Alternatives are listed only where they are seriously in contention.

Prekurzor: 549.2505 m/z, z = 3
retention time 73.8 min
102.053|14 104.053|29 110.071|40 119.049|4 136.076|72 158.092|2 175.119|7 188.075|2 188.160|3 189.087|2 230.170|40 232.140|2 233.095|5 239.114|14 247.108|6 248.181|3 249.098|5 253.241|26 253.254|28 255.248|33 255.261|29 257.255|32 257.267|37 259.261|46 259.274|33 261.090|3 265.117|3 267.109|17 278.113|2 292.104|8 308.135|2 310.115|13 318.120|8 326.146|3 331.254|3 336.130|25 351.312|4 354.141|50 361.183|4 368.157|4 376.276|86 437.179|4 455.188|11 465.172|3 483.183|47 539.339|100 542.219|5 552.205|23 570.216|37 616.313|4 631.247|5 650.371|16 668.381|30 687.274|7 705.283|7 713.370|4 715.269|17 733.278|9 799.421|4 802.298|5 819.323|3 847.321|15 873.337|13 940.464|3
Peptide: DTHESYNMEYK[TMT6plex] (prob. 0.99)
Molecular formula: C68[13C]4H105N16[15N]O25S; Calculated monoisotopic mass: 1644.7293 Da; Precursor mass error: +0.2 ppm; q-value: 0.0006; Residues the ladder does not order: D1-H3
Assignments: 102.053 is imm E, 104.053 is imm M, 110.071 is imm H, 136.076 is imm Y, 189.087 is a2, 230.170 is whole tag, 233.095 is internal ME-28, 239.114 is internal TH, 249.098 is internal HE-18, 261.090 is internal ME, 267.109 is internal HE, 278.113 is internal YN, 326.146 is a3, 336.130 is b3-18, 354.141 is b3, 368.157 is internal THE, 376.276 is y1, 455.188 is a4, 465.172 is b4-18, 483.183 is b4, 539.339 is y2, 542.219 is a5, 552.205 is b5-18, 570.216 is b5, 650.371 is y3-18, 668.381 is y3, 705.283 is a6, 715.269 is b6-18, 733.278 is b6, 799.421 is y4, 819.323 is a7, 847.321 is b7

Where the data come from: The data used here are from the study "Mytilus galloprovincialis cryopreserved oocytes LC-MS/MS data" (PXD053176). The sample was sourced from Mytilus galloprovincialis. The proteins underwent trypsin digestion. Spectra were acquired on LTQ Orbitrap Elite.